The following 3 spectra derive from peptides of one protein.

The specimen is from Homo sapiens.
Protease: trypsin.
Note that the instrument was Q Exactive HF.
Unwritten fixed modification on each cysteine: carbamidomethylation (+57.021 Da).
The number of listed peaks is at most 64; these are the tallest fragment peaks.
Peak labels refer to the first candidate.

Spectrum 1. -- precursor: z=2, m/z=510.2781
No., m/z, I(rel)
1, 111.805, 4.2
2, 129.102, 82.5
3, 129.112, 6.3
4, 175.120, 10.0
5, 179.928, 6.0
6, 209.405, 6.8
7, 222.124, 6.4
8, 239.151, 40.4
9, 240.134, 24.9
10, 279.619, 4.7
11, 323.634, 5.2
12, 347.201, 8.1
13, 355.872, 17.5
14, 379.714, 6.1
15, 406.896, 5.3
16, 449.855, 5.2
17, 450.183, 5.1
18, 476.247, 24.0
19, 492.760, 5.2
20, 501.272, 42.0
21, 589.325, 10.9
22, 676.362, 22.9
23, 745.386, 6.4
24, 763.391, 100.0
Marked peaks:
  129.112 imm R
  175.120 y1
  239.151 b2-18
  240.134 b2-17
  347.201 y3
  476.247 y4
  501.272 precursor-18(2+)
  589.325 y5
  676.362 y6
  745.386 y7-18
  763.391 y7
Proposed peptide: QKSSLEATR (very strong, 99%)

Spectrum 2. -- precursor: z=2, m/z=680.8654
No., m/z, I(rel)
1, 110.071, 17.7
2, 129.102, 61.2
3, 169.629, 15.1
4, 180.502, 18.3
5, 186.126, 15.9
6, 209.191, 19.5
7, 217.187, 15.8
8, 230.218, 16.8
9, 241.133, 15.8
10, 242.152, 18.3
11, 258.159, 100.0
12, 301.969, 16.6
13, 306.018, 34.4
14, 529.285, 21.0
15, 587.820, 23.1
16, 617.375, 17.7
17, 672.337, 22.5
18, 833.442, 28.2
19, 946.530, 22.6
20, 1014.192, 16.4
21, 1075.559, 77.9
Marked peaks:
  258.159 a2
  529.285 y9-18(2+)
  587.820 y10(2+)
  617.375 y5
  672.337 precursor-17(2+)
  833.442 y7
  946.530 y8
  1075.559 y9
Proposed peptide: WVELTDKLNSR (very strong, 99%)

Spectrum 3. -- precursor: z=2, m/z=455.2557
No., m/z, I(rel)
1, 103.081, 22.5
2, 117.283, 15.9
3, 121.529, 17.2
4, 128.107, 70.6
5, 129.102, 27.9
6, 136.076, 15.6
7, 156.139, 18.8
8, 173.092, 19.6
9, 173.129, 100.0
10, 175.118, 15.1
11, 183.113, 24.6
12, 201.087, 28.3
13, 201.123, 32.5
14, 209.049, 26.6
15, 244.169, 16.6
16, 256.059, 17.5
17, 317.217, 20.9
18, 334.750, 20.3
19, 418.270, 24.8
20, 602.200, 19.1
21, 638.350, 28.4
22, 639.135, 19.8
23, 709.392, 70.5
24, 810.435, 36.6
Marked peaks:
  129.102 y1-18
  136.076 imm Y
  173.092 internal-TA
  173.129 a2
  183.113 b2-18
  201.123 b2
  244.169 a3
  317.217 y3
  418.270 y4
  638.350 y6
  709.392 y7
  810.435 y8
Proposed peptide: VTAGYTGIK (very strong, 99%)

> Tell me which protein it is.
Microtubule-actin cross-linking factor 1, isoforms 1/2/3/4/5 (MACF1, Q9UPN3).